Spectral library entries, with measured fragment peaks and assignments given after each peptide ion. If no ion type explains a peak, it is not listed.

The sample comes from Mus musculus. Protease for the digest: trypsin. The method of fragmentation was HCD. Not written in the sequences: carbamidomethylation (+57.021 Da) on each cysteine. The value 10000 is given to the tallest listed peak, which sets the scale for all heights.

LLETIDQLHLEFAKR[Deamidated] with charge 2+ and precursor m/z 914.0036
102.06	865 imm E
110.07	2583 imm H
120.08	3540 imm F
159.08	1824 y1-NH3
176.10	1832 y1
199.18	10000 a2
227.17	6953 b2
287.17	1199 y2-NH3
304.20	1820 y2
326.17	1641 int(LET-H2O)
344.18	1213 int(LET)
356.22	1826 b3
357.18	815 int(IDQ)
375.23	775 y3
439.25	2301 b4-H2O
457.27	2010 b4
522.30	763 y4
884.45	881 y7-NH3
901.49	792 y7
1240.63	863 y10-NH3
1305.70	933 b11
ID confidence: 0.90

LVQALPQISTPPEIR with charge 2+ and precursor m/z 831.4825
101.07	977 imm Q
175.12	1662 y1
185.13	329 int(AL)
185.16	891 a2
200.10	1335 int(QA)
201.12	499 int(IS)
213.16	644 b2
226.12	953 int(PQ)
228.13	612 int(VQ)
242.15	362 int(QI)
288.20	989 y2
299.17	772 int(VQA)
313.19	1463 int(QAL)
339.20	511 int(LPQ)
341.22	2474 b3
384.26	528 a4
412.25	3558 b4
497.34	439 a5
525.34	573 b5
569.32	496 y10++
594.32	503 y5-NH3
611.35	1840 y5
712.40	370 y6
799.43	1028 y7
912.52	578 y8
1137.62	10000 y10
1250.71	306 y11
1321.75	573 y12
ID confidence: 0.99

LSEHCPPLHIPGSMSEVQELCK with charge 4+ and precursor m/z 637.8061
101.07	1604 imm Q
102.06	4700 imm E
104.05	4121 imm M
110.07	6406 imm H
129.10	2078 y1-H2O
130.09	1725 y1-NH3
133.04	2874 imm C(cam)
147.11	3044 y1
155.08	1425 int(PG)
173.13	1060 a2
183.11	1392 b2-H2O
189.09	1268 int(SE-CO)
199.07	1982 int(SE-H2O)
201.12	1254 b2
217.08	2303 int(SE)
224.10	2051 int(PGS-H2O)
228.13	1523 int(VQ)
242.11	3374 int(PGS)
258.11	1691 int(QE)
274.12	1288 int(LC)
289.13	1594 y2-H2O
290.12	1094 y2-NH3
307.14	10000 y2
330.16	1440 b3
355.14	1131 int(CPP)
357.18	1159 int(EVQ)
371.19	1375 int(QEL)
373.15	1285 int(PGSM)
420.23	4744 y3
439.23	1188 a4
445.26	1080 int(PPLH)
467.23	1487 b4
531.26	2351 y4-H2O
536.26	9751 b9++
549.27	5928 y4
558.34	1984 int(PPLHI)
589.23	1550 int(PGSMSE)
592.80	5850 b10++
627.26	4707 b5
659.32	2507 y5-H2O
660.30	6655 y5-NH3
669.83	2023 b12++
677.33	6738 y5
704.35	2930 b13-H2O++
713.35	2686 b13++
776.40	4346 y6
813.38	2230 b15-H2O++
877.90	1683 b16-H2O++
886.91	2209 b16++
906.45	1089 a8
934.45	2671 b8
992.47	1526 y8
1071.51	3616 b9
1156.59	978 a10
1184.59	5771 b10
ID confidence: 0.99